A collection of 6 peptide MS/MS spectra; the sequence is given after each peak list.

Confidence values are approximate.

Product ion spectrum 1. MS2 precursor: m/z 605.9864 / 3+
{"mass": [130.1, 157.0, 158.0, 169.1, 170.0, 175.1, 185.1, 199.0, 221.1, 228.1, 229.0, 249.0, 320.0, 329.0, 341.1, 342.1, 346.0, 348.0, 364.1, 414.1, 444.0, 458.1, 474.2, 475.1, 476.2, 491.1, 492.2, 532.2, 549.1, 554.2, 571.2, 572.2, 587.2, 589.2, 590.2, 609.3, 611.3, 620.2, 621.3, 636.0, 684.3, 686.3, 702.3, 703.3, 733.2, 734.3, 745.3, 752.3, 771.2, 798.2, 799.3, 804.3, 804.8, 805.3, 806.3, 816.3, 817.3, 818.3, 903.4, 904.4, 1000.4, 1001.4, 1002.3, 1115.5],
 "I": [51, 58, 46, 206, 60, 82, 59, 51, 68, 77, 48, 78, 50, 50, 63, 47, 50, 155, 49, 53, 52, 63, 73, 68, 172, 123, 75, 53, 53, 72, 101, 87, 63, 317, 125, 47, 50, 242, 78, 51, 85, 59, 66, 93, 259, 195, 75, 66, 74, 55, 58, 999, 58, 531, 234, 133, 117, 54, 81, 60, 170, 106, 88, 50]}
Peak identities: 175.1 y1, 491.1 y4, 620.2 y5, 733.2 y6, 804.3 y7, 903.4 y8, 1000.4 y9, 249.0 b2, 348.0 b3, 476.2 b4, 589.2 b5, 702.3 b6, 816.3 b7, 157.0 y1-H2O, 346.0 y3-NH3, 474.2 y4-NH3, 458.1 b4-H2O, 571.2 b5-H2O, 684.3 b6-H2O, 799.3 b7-NH3, 221.1 a2, 320.0 a3, 590.2 b5 iso1, 621.3 y5 iso1, 904.4 y8 iso1, 1001.4 y9 iso1
Top hit: M[Oxidation]TVQLINPVAIEQGMR [0.99]
Residues whose order the peaks leave open: M1-T2, Q13-M15

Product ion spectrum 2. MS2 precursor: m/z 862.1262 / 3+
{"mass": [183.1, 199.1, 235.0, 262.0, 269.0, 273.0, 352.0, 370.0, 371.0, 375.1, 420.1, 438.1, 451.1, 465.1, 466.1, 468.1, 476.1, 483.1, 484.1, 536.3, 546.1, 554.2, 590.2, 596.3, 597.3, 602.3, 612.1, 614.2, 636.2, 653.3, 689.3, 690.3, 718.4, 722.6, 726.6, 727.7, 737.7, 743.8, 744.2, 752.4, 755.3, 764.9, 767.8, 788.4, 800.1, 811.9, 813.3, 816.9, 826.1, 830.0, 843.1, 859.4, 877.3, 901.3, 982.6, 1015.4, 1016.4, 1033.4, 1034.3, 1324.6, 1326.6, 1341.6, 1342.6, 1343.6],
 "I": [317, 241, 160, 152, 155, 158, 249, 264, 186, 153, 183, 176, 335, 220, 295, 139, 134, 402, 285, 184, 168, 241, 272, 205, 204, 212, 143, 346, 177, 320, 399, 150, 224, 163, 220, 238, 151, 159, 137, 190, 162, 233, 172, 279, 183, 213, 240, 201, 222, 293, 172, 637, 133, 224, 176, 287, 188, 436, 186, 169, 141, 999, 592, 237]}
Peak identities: 262.0 y2, 375.1 y3, 476.1 y4, 590.2 y5, 689.3 y6, 788.4 y7, 859.4 y8, 1341.6 y13, 727.7 y14++, 614.2 b6, 1033.4 b10, 1324.6 y13-NH3, 483.1 b5-H2O, 596.3 b6-H2O, 744.2 b7-NH3, 901.3 b9-H2O, 1015.4 b10-H2O, 273.0 a3, 690.3 y6 iso1, 1034.3 b10 iso1, 1342.6 y13 iso1
Top hit: QGDTVIFSANPIPGNTIAVVNTIDK [0.90]
Residues whose order the peaks leave open: Q1-I6, F7-N10, P13-I17, D24-K25

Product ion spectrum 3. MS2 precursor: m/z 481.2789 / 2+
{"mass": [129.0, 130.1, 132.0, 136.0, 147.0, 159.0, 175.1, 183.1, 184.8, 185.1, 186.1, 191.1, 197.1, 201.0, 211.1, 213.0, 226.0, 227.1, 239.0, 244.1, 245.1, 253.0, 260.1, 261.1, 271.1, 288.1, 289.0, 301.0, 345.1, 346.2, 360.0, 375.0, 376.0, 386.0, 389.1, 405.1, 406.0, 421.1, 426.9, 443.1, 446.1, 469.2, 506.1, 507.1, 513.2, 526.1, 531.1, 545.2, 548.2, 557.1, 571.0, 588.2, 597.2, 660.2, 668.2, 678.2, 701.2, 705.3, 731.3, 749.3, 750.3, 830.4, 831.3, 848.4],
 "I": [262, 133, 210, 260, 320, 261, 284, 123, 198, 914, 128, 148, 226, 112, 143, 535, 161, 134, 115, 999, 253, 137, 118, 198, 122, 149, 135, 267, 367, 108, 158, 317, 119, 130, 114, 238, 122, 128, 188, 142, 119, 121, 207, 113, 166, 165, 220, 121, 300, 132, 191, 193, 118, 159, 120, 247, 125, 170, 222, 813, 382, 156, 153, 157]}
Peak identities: 147.0 y1, 244.1 y2, 345.1 y3, 531.1 y4, 678.2 y5, 749.3 y6, 375.0 y6++, 848.4 y7, 213.0 b2, 129.0 y1-H2O, 513.2 y4-H2O, 731.3 y6-H2O, 830.4 y7-H2O, 185.1 a2, 159.0 Imm-W, 750.3 y6 iso1
Top hit: IVAFWTPK [0.99]
Residues whose order the peaks leave open: none

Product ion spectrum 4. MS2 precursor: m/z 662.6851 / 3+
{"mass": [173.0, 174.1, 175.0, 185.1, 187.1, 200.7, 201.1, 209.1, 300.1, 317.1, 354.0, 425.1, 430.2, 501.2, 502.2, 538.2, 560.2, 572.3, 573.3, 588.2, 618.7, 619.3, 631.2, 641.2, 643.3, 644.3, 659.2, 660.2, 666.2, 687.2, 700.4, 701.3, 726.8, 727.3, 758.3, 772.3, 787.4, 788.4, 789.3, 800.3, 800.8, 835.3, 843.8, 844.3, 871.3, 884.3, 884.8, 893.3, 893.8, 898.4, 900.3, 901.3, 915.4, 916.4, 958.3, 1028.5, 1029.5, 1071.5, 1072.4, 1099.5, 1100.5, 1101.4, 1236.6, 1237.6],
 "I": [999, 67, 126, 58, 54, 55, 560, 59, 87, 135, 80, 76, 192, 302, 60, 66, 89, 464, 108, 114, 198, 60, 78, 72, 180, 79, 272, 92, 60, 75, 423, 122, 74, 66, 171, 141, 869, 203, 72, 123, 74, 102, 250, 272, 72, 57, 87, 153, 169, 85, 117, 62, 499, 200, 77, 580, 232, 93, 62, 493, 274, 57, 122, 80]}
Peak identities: 175.0 y1, 317.1 y3, 430.2 y4, 501.2 y5, 572.3 y6, 643.3 y7, 700.4 y8, 787.4 y9, 915.4 y10, 1028.5 y11, 1099.5 y12, 1236.6 y13, 618.7 y13++, 726.8 y15++, 800.3 y16++, 844.3 y17++, 893.8 y18++, 201.1 b2, 300.1 b3, 958.3 b9, 1071.5 b10, 898.4 y10-NH3, 173.0 a2, 502.2 y5 iso1, 573.3 y6 iso1, 644.3 y7 iso1, 701.3 y8 iso1, 788.4 y9 iso1, 916.4 y10 iso1, 1029.5 y11 iso1, 1072.4 b10 iso1, 1100.5 y12 iso1, 1237.6 y13 iso1
Top hit: SLVSFSEHALQSGAAALAAR [0.99]
Residues whose order the peaks leave open: S1-L2, S6-E7

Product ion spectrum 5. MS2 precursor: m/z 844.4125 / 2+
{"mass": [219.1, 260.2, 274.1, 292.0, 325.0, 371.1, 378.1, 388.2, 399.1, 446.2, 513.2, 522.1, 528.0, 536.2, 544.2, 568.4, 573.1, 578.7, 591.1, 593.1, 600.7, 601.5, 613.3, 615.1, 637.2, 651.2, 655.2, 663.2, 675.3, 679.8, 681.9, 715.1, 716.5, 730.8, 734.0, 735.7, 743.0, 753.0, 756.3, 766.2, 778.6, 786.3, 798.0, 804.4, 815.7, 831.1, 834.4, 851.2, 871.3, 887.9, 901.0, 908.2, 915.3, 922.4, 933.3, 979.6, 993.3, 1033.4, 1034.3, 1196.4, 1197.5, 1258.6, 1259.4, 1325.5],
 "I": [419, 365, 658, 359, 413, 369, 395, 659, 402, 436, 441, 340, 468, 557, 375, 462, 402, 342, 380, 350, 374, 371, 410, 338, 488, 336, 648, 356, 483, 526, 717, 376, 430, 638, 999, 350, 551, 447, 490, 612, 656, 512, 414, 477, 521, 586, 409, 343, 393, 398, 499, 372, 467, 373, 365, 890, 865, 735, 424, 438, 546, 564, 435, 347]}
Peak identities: 260.2 y2, 388.2 y3, 675.3 y6, 804.4 y7, 1033.4 y9, 1196.4 y10, 1325.5 y11, 292.0 b3, 655.2 b6, 756.3 b7, 274.1 b3-H2O, 637.2 b6-H2O, 1034.3 y9 iso1
Top hit: GSFAEYTQESSIQIK [0.99]
Residues whose order the peaks leave open: G1-F3, S10-I12, I14-K15

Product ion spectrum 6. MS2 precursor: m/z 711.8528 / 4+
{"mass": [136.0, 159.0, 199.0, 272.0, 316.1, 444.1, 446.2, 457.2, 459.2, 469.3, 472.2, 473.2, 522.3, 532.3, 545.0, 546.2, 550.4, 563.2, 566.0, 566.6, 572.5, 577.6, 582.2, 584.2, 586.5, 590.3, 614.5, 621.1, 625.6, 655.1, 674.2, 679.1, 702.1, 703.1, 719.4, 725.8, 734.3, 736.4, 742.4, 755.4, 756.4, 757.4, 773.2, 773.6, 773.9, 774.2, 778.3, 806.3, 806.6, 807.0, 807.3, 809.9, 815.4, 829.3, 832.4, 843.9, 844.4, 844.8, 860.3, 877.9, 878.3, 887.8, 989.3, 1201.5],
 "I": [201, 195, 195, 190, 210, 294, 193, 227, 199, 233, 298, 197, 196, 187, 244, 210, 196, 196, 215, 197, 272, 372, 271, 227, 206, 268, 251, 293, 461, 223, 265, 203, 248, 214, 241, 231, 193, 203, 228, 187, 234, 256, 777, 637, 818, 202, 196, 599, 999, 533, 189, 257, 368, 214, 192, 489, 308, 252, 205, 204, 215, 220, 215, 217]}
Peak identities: 590.3 y4, 719.4 y5, 621.1 y16+++, 773.6 y21+++, 806.6 y22+++, 844.4 y23+++, 877.9 y24+++, 584.2 b6, 742.4 b8, 444.1 y3-H2O
Top hit: VNTLVGSALEAVRGEQAEADDEQMRR [0.85] / something else [0.15]
Residues whose order the peaks leave open: V1-N2, S7-A8, L9-E10, A11-D21, Q23-R26

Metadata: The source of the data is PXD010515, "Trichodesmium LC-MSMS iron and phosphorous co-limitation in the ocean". Taxonomy: Trichodesmium erythraeum IMS101. Digestion: trypsin. The instrument used was Orbitrap Fusion. Expect fragment mass errors of up to 0.5 m/z.